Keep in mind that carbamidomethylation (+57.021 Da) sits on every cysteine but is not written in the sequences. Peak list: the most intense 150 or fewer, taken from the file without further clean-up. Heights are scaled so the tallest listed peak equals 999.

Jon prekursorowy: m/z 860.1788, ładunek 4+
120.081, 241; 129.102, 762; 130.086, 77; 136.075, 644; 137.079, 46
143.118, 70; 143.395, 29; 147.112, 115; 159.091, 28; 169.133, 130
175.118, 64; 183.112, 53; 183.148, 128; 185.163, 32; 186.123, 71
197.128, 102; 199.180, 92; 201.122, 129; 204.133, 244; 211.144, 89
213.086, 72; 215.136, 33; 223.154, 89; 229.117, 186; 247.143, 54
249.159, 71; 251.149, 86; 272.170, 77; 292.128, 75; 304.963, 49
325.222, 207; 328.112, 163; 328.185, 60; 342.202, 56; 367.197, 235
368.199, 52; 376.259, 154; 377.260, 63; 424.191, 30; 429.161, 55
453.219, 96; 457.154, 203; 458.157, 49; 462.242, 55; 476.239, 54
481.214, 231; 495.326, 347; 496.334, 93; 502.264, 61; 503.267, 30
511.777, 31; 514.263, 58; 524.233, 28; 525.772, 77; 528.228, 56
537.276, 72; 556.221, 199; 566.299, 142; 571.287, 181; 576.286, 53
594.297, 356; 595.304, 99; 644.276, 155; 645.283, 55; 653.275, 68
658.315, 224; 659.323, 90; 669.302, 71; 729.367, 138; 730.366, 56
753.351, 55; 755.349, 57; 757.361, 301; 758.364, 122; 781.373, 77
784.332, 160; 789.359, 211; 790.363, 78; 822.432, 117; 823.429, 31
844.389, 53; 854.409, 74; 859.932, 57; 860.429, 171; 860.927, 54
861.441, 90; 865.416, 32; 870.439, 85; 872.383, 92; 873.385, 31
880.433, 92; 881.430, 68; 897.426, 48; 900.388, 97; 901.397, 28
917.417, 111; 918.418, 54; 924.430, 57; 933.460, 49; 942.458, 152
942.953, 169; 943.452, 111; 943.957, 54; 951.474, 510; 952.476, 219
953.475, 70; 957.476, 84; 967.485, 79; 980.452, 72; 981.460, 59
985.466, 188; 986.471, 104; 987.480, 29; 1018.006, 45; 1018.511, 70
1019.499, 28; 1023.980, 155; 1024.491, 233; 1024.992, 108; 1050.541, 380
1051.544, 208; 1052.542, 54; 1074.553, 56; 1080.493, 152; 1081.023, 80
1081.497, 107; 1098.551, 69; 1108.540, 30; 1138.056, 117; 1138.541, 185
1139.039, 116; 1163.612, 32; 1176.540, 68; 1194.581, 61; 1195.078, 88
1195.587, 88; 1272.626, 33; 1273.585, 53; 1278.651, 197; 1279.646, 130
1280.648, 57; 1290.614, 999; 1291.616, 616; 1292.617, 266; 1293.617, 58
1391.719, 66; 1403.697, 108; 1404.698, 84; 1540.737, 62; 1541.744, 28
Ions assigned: y1 +K (147.112); y2 +G (204.133); y3 +Y (367.197); y4 +F (514.263); y5 +G (571.287); y6 +S (658.315); y7 +M (789.359); y8 +Q (917.417); y9 +Y (1080.493); y11 +PL (1290.614); y12 +I (1403.697); y13 +H (1540.737); y17 2+ (942.458); y18 2+ +Y (1023.980); y20 2+ +DL (1138.056); y21 2+ +I (1194.581); b5 (495.326); b8 +PDD (822.432); b9 +E (951.474); b9 2+ (476.239); b10 +V (1050.541); b10 2+ (525.772); b11 +I (1163.612); b12 +D (1278.651); b13 +L (1391.719); b19 2+ (1018.006); b20 2+ +I (1074.553); b28 3+ (1024.491); y1-H2O (129.102); y1-NH3 (130.086); y2-H2O (186.123); y8-NH3 (900.388); y10-NH3 (1176.540); y11-H2O (1272.626); y11-NH3 (1273.585); b9-H2O (933.460); a2 (143.118); int PV-CO (169.133); int IP-CO (183.148); int PV (197.128); int EV-CO (201.122); int IP (211.144); int PD (213.086); int HI-CO (223.154); int EV (229.117); int HI (251.149); int YQ (292.128); int KPV (325.222); int PDD (328.112); int VID (328.185); int EVI (342.202); int GTQH (424.191); int PDDE (457.154); int PLYQ (502.264); int PVPDD (524.233); int PDDEV (556.221); int PVPDDE (653.275); int PDDEVI (669.302); immonium F (120.081); immonium Y (136.075); immonium Y M+1 (137.079); y3 M+1 (368.199); int PDDE M+1 (458.157); b5 M+1 (496.334); int PLYQ M+1 (503.267); y6 M+1 (659.323); y7 M+1 (790.363); b8 M+1 (823.429); y8-NH3 M+1 (901.397); y8 M+1 (918.418); y17 2+ M+1 (942.953); y17 2+ M+2 (943.452); y17 2+ M+3 (943.957); b9 M+1 (952.476); b9 M+2 (953.475); b19 2+ M+1 (1018.511); b10 M+1 (1051.544); b10 M+2 (1052.542); y9 M+1 (1081.497); y21 2+ M+1 (1195.078); y21 2+ M+2 (1195.587); b12 M+1 (1279.646); b12 M+2 (1280.648); y11 M+1 (1291.616); y11 M+2 (1292.617); y11 M+3 (1293.617); y12 M+1 (1404.698); y13 M+1 (1541.744)
ID: GLKPVPDDEVIDLYGGTQHIPLYQMSGFYGK
How sure: firm, 99%
PTMs: none | Molecular formula: C158H237N37O47S | Calculated mass: 3436.7013 Da | Share of listed intensity explained: 70% | Protein: 5'-nucleotidase domain containing 2 (Nt5dc2, A0A2I3BR81) | Protein positions: 180-210 | Stretches of unproven order: G1-V5, P6-D8, G15-Q18, P21-L22

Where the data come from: Species: Mus musculus. Sample details: material: male germ cells; fraction: fraction 4. Digestion was done with trypsin. Tandem mass spectra were obtained on Q Exactive HF by means of HCD fragmentation.